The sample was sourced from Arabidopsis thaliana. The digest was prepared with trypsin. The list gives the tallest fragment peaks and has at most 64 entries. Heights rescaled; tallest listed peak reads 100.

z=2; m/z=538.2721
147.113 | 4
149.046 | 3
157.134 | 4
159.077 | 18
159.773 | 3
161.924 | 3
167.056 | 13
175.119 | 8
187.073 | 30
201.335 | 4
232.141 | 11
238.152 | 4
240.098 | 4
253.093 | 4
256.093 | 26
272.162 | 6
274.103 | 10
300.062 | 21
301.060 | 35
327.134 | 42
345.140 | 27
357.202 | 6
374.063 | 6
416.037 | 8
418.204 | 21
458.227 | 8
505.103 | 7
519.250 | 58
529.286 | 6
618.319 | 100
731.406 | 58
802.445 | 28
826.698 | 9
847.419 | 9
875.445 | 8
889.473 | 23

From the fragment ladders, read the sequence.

The precursor sits at m/z 538.2721 with charge 2+, so the neutral mass is 1074.530 Da.

y ions: C-terminus first, starting mass water plus a proton (19.018):
y1 175.119: +156.101 = R
y2 232.141: +57.022 = G
y? 418.204: +186.063 = possibly W, or A + D, or E + G (order not shown)
y? 519.250: +101.046 = T
y? 618.319: +99.069 = V
y? 731.406: +113.087 = L/I
y? 802.445: +71.039 = A
y? 889.473: +87.028 = S
The gap from the last y ion to the whole peptide (MH+) is 186.06, which corresponds to possibly W, or A + D, or E + G (order not shown)

b ions in order from the N-terminus, measured from a proton (1.007):
b? 187.073: +186.066 = possibly W, or A + D, or E + G (order not shown)
b? 274.103: +87.030 = S
b? 345.140: +71.037 = A
b? 458.227: +113.087 = L/I

The steps fix [gap 186.066]SALVT[gap 186.063]GR, where a mass stands for residues that they leave open. Read L as L or I.

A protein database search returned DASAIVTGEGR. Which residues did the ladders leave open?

186.066 Da is DA, whose residues add up to 186.064.
186.063 Da is GE, whose residues add up to 186.064.
Peptide mass: 1074.531 Da (calculated).

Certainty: near certain, 99%
Matched peaks: 159.077 [a(2)]; 175.119 [y(1)]; 187.073 [b(2)]; 232.141 [y(2)]; 256.093 [b(3)-H2O]; 272.162 [internal-SAI]; 274.103 [b(3)]; 327.134 [b(4)-H2O]; 345.140 [b(4)]; 357.202 [y(7)-H2O^2]; 418.204 [y(4)]; 458.227 [b(5)]; 519.250 [y(5)]; 618.319 [y(6)]; 731.406 [y(7)]; 802.445 [y(8)]; 889.473 [y(9)]